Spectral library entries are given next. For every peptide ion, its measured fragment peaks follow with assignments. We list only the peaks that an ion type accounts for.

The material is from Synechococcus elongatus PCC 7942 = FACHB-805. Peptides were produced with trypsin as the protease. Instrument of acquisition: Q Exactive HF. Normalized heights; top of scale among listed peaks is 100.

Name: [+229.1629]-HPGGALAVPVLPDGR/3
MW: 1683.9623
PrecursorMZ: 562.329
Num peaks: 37
110.07 9 Imm-H
112.09 5 Imm-R-NH3
158.09 7 y1-NH3
169.13 31 int(VP-CO)
175.12 19 y1
197.13 31 int(VP)
212.10 6 int(PGG)
213.09 5 int(PD)
215.11 5 y2-NH3
230.17 33 whole tag
232.14 64 y2
261.16 8 b3^2
283.14 9 int(PGGA)
289.67 42 b4^2
310.21 6 int(PVL)
325.18 100 b5^2
339.23 8 a1
367.23 52 b1
377.22 3 y7^2
381.73 32 b6^2
396.22 4 int(PGGAL)
417.25 9 b7^2
427.19 14 y4-NH3
444.22 21 y4
467.26 3 int(PGGALA)
557.30 19 y5
578.32 8 b4
621.37 7 a5
649.36 40 b5
656.37 9 y6
734.45 4 a6
753.43 66 y7
762.45 14 b6
805.49 3 a7
833.48 17 b7
852.49 3 y8
923.53 3 y9
Estimated confidence: 99%

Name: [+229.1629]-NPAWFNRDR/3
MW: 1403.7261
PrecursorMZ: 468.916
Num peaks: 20
112.09 18 Imm-R-NH3
120.08 47 Imm-F
141.10 12 int(PA-CO)
158.09 24 y1-NH3
159.09 60 Imm-W
169.10 9 int(PA)
175.12 100 y1
230.17 80 whole tag
290.15 6 y2
316.22 9 a1
344.21 78 b1
441.27 9 b2
484.31 11 a3
512.30 38 b3
531.27 22 y8^2
543.26 13 y4-NH3
615.82 6 b8^2
690.33 18 y5-NH3
698.38 8 b4
876.41 14 y6-NH3
Estimated confidence: 99%

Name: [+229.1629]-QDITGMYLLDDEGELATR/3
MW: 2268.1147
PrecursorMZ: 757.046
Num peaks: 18
112.09 15 Imm-R-NH3
136.08 100 Imm-Y
158.09 15 y1-NH3
175.12 67 y1
230.17 70 whole tag
460.29 15 y4
473.26 24 b2
586.34 13 b3
646.35 22 y6
744.41 61 b5
775.39 20 y7
847.45 18 a6
875.45 62 b6
890.42 17 y8
1005.45 26 y9
1038.51 30 b7
1118.53 16 y10
1151.60 12 b8
Estimated confidence: 99%

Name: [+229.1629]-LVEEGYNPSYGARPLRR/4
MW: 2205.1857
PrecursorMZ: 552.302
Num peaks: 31
112.09 7 Imm-R-NH3
136.08 100 Imm-Y
157.10 5 int(PS-CO)
157.11 6 y1-H2O
158.09 7 y1-NH3
175.12 56 y1
185.09 6 int(PS)
230.17 34 whole tag
315.26 7 a1
343.25 22 b1
391.56 4 y10^3
414.33 3 a2
442.32 24 b2
444.30 3 y3
486.28 3 y8-NH3^2
494.79 8 y8^2
529.80 7 y9-NH3^2
538.31 10 y9^2
543.37 7 a3
571.37 30 b3
577.83 7 y10-H2O^2
578.32 14 y10-NH3^2
586.84 24 y10^2
635.35 4 y11-NH3^2
643.86 5 y11^2
672.41 5 a4
700.41 16 b4
739.42 5 b5-H2O
757.43 41 b5
892.50 7 a6
920.49 7 b6
Estimated confidence: 99%

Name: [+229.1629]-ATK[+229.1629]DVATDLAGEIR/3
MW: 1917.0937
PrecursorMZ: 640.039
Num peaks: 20
112.09 9 Imm-R-NH3
158.09 16 y1-NH3
175.12 78 y1
230.17 100 whole tag
271.18 7 y2-NH3
273.21 8 a1
288.20 37 y2
301.21 10 b1
437.77 39 b4^2
487.31 9 b5^2
522.83 6 b6^2
630.86 41 b8^2
658.39 24 y6
687.41 9 b9^2
722.93 7 b10^2
751.43 8 b11^2
815.96 6 b12^2
874.46 5 y8
945.50 6 y9
1044.57 11 y10
Estimated confidence: 99%